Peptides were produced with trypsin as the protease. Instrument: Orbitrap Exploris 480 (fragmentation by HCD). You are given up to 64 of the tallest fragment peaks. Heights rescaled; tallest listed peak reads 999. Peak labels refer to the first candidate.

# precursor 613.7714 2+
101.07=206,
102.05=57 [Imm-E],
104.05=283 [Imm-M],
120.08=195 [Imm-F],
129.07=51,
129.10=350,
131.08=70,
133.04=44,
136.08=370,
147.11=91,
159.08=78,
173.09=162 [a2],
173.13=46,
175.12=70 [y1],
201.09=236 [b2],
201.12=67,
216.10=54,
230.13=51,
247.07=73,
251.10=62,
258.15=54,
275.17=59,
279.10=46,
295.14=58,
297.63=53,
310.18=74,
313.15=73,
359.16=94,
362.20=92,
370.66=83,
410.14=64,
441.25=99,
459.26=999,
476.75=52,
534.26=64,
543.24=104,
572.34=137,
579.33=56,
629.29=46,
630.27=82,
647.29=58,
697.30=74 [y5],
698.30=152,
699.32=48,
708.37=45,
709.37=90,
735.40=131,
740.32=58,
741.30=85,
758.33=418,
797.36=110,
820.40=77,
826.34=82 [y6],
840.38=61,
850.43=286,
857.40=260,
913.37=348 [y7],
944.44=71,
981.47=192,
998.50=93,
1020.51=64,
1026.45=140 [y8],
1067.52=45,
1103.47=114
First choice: AEISEEDFMR
Confidence in the match: very strong, 99%
Modifications: none | Explained intensity: 20% | Bond coverage: 5 of 9 | Protein's organism: Bacteroides intestinalis | Precursor neutral mass: 1225.528 Da | Stretches of unproven order: A1-E2, E6-M9
Likely co-fragmented peptide: KDDPSSQVMDYIPSQK, 3+, precursor 613.29. Ions: y1 147.11, y2 275.17, b3 359.16, y3 362.20, y4 459.26, b5 543.24, y5 572.34, b6 630.27, y6 735.40, b7 758.33, y7 850.43, b8 857.40, y8 981.47, b10 1103.47